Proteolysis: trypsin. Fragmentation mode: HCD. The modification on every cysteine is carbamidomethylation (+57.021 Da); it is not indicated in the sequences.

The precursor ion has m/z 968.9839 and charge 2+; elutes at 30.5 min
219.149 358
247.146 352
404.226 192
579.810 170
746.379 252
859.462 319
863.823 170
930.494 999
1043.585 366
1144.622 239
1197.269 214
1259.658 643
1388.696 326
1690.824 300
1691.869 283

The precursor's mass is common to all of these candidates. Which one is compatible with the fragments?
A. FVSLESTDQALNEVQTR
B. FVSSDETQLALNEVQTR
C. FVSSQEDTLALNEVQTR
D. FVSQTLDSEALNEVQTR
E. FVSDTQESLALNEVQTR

The answer is C, FVSSQEDTLALNEVQTR.

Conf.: very strong
Annotation: 930.494 (y8), 1259.658 (y11), 1043.585 (y9), 219.149 (a2), 247.146 (b2), 1388.696 (y12), 859.462 (y7), 1690.824 (y15), 746.379 (y6), 1144.622 (y10), 404.226 (y3)